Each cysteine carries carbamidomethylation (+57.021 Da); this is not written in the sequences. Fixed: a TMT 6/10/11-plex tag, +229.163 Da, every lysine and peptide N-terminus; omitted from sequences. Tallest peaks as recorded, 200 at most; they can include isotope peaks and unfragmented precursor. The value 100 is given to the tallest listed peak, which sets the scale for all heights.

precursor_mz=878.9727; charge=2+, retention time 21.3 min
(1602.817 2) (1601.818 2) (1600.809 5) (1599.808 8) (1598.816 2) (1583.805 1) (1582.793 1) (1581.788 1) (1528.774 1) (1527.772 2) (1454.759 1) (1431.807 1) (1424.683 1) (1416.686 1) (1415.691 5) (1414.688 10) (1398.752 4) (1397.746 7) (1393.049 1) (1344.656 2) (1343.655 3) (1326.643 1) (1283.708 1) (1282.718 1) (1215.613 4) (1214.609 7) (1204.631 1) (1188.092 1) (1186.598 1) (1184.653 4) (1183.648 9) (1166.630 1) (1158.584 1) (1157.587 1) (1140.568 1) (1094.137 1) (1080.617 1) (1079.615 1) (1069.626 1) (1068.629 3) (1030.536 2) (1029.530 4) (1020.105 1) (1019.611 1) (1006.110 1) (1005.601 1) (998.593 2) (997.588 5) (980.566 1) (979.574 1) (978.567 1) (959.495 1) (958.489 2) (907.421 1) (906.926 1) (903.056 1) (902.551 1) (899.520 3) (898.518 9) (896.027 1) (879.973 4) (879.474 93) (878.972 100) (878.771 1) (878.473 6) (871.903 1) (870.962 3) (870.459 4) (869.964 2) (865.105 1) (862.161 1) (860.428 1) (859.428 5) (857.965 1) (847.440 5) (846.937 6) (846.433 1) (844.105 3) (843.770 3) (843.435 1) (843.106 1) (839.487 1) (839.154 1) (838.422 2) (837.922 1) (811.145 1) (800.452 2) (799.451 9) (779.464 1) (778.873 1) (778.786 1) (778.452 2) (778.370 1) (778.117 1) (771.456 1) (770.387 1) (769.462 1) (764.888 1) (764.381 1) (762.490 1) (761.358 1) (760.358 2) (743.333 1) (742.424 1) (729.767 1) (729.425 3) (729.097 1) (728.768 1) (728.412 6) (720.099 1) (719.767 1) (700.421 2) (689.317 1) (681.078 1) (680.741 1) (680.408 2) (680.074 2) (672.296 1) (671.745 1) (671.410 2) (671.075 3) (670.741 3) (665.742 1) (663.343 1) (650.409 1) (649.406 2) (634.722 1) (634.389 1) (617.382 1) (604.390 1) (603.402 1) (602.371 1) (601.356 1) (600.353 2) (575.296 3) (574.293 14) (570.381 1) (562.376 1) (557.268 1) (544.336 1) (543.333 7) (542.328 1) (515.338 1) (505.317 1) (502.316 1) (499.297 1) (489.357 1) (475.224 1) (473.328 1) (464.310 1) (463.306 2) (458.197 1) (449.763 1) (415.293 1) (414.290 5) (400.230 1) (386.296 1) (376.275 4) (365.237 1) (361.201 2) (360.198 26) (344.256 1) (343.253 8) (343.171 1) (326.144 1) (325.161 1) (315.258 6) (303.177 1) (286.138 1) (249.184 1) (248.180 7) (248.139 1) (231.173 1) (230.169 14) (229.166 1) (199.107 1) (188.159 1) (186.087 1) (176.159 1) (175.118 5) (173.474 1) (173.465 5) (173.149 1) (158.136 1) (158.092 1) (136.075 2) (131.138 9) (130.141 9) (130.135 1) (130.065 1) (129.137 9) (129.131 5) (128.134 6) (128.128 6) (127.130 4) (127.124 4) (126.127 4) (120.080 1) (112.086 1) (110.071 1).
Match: IAEGQAVVADVDGQR (99%)
Mods: only the fixed ones
Elemental formula: C71[13C]4H126N21[15N]O26
Theoretical neutral mass: 1755.9318 Da
Bonds covered: 14 of 14
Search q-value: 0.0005
Species: Chaetomium thermophilum
Precursor neutral mass: 1755.931 Da
Residues whose order the peaks leave open: none
Peak identities: 112.09 -> R-NH3 immonium; 126.13 -> reporter; 127.12 -> reporter; 127.13 -> reporter; 128.13 -> reporter; 128.13 -> reporter; 129.13 -> reporter; 129.14 -> reporter; 130.14 -> reporter; 130.14 -> reporter; 131.14 -> reporter; 158.09 -> y1-NH3+; 175.12 -> y1+; 186.09 -> internal GQ; 230.17 -> whole tag; 231.17 -> whole tag isotope; 286.14 -> internal VAD; 303.18 -> y2+; 315.26 -> a1+; 343.17 -> y3-NH3+; 343.25 -> b1+; 344.26 -> b1+ isotope; 360.20 -> y3+; 361.20 -> y3+ isotope; 386.30 -> a2+; 414.29 -> b2+; 415.29 -> b2+ isotope; 458.20 -> y4-NH3+; 475.22 -> y4+; 515.34 -> a3+; 543.33 -> b3+; 544.34 -> b3+ isotope; 557.27 -> y5-NH3+; 574.29 -> y5+; 575.30 -> y5+ isotope; 600.35 -> b4+; 601.36 -> b4+ isotope; 672.30 -> y6-NH3+; 689.32 -> y6+; 700.42 -> a5+; 728.41 -> b5+; 743.33 -> y7-NH3+; 760.36 -> y7+; 761.36 -> y7+ isotope; 771.46 -> a6+; 799.45 -> b6+; 800.45 -> b6+ isotope; 859.43 -> y8+; 860.43 -> y8+ isotope; 869.96 -> p-H2O++; 870.46 -> p-NH3++; 870.96 -> p-NH3++ isotope; 878.97 -> p++; 879.47 -> p++ isotope; 879.97 -> p++ 2nd isotope; 898.52 -> b7+; 899.52 -> b7+ isotope; 958.49 -> y9+; 959.50 -> y9+ isotope; 980.57 -> b8-NH3+; 997.59 -> b8+; 998.59 -> b8+ isotope; 1029.53 -> y10+; 1030.54 -> y10+ isotope; 1068.63 -> b9+; 1069.63 -> b9+ isotope; 1140.57 -> y11-NH3+; 1157.59 -> y11+; 1158.58 -> y11+ isotope; 1166.63 -> b10-NH3+; 1183.65 -> b10+; 1184.65 -> b10+ isotope; 1214.61 -> y12+; 1215.61 -> y12+ isotope; 1282.72 -> b11+; 1343.66 -> y13+; 1344.66 -> y13+ isotope; 1397.75 -> b12+; 1398.75 -> b12+ isotope; 1414.69 -> y14+; 1415.69 -> y14+ isotope; 1416.69 -> y14+ 2nd isotope; 1454.76 -> b13+

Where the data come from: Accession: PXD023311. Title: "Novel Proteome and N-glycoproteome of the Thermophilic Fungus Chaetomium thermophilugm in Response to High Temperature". The sample is from Thermochaetoides thermophila. Recorded for this sample: strain: CGMCC 3.17990; material: mycelium; medium: CCM medium; time: 3 days growth; temperature: 30, 50 and 55 °C mixed in one TMT set; fraction: 5. Cleaved with trypsin. Measured on Q Exactive Plus (HCD).